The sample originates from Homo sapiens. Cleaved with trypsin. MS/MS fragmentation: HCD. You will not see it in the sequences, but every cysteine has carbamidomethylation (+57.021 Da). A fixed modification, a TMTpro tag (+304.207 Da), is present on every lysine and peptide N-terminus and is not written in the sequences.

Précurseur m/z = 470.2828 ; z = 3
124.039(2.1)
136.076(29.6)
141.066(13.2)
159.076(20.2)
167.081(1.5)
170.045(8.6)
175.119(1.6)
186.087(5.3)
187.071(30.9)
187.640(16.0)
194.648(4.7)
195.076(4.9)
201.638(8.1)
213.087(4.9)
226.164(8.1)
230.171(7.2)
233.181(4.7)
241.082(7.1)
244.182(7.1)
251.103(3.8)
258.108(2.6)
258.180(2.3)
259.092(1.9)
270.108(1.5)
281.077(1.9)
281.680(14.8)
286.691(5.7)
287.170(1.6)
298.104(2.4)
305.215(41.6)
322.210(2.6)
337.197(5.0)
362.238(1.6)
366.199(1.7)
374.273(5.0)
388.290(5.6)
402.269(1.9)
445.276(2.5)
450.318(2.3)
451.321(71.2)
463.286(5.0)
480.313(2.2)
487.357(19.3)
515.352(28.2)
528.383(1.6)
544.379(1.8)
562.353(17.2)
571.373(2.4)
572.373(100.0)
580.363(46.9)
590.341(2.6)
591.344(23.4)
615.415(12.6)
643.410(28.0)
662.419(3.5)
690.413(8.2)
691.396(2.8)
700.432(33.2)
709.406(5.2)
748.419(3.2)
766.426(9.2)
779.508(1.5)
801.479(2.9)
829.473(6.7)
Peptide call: PIGAGEEK (confident, 99%)
Mods: only the fixed ones; Intensity explained: 72%; Backbone bonds with an ion: 7 of 7; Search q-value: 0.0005; Taxon: Homo sapiens; Order not shown by the fragments: none
Fragment annotation:
124.039(2.1) = unknown
136.076(29.6) = unknown
141.066(13.2) = unknown
159.076(20.2) = internal GE-CO
167.081(1.5) = unknown
170.045(8.6) = unknown
175.119(1.6) = unknown
186.087(5.3) = internal GAG
187.071(30.9) = internal GE
187.640(16.0) = unknown
194.648(4.7) = unknown
195.076(4.9) = unknown
201.638(8.1) = unknown
213.087(4.9) = unknown
226.164(8.1) = y1^2+
230.171(7.2) = unknown
233.181(4.7) = unknown
241.082(7.1) = internal EE-H2O
244.182(7.1) = unknown
251.103(3.8) = unknown
258.108(2.6) = internal AGE
258.180(2.3) = unknown
259.092(1.9) = internal EE
270.108(1.5) = unknown
281.077(1.9) = unknown
281.680(14.8) = y2-H2O^2+
286.691(5.7) = unknown
287.170(1.6) = unknown
298.104(2.4) = unknown
305.215(41.6) = whole tag
322.210(2.6) = unknown
337.197(5.0) = unknown
362.238(1.6) = unknown
366.199(1.7) = unknown
374.273(5.0) = a1
388.290(5.6) = unknown
402.269(1.9) = b1
445.276(2.5) = unknown
450.318(2.3) = unknown
451.321(71.2) = y1
463.286(5.0) = unknown
480.313(2.2) = unknown
487.357(19.3) = a2
515.352(28.2) = b2
528.383(1.6) = unknown
544.379(1.8) = a3
562.353(17.2) = y2-H2O
571.373(2.4) = unknown
572.373(100.0) = b3
580.363(46.9) = y2
590.341(2.6) = unknown
591.344(23.4) = unknown
615.415(12.6) = a4
643.410(28.0) = b4
662.419(3.5) = unknown
690.413(8.2) = unknown
691.396(2.8) = y3-H2O
700.432(33.2) = b5
709.406(5.2) = y3
748.419(3.2) = y4-H2O
766.426(9.2) = y4
779.508(1.5) = unknown
801.479(2.9) = a6
829.473(6.7) = b6